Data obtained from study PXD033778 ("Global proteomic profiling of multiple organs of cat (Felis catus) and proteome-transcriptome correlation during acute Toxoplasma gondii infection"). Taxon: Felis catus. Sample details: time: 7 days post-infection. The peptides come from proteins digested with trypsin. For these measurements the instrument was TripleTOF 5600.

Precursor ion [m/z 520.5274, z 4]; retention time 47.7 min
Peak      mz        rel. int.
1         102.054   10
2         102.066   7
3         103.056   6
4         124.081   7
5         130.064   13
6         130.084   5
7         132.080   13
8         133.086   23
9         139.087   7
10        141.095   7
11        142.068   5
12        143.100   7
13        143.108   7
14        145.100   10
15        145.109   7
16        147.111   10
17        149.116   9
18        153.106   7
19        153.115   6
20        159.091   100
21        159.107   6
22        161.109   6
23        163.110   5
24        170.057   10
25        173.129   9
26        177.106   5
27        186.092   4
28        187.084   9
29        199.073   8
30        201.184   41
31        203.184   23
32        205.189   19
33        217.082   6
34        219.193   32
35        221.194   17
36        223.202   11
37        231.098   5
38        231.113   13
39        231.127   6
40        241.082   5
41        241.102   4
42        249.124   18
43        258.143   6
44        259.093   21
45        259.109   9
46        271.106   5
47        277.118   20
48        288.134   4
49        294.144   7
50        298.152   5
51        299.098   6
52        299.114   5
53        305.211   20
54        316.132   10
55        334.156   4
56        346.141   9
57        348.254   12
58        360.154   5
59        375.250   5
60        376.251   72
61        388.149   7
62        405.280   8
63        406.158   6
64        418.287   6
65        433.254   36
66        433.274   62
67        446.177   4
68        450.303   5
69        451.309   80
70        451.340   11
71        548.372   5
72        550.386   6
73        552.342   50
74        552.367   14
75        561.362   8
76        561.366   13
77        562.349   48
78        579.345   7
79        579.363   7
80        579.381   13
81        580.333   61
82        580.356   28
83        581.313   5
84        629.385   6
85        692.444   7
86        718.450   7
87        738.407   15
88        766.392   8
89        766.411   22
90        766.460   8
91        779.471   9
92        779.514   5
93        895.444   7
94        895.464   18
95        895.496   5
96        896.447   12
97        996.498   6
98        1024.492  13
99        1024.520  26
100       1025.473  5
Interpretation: [iTRAQ8plex]-AGFWEEFESLQK[iTRAQ8plex]
Match probability: 0.99
PTMs: an iTRAQ 8-plex tag on the N-terminus and an iTRAQ 8-plex tag on K12
Monoisotopic mass: 2078.0934 Da
Matched intensity: 37%
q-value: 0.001
Protein: Tyrosine-protein phosphatase non-receptor type (PTPN6, A0ABI7YN24)
Taxon: Felis catus
Neutral mass: 2078.080 Da
Order taken from the database: F7-L10, Q11-K12
Marked peaks: y2 = 579.381, b1 = 376.251, b2 = 433.274, b3 = 580.333, b4 = 766.411, b5 = 895.464, b6 = 1024.492, y2-H2O = 561.366, y2-NH3 = 562.349, a1 = 348.254, a2 = 405.280, a3 = 552.342, imm. E = 102.054, imm. W = 159.091, whole tag = 305.211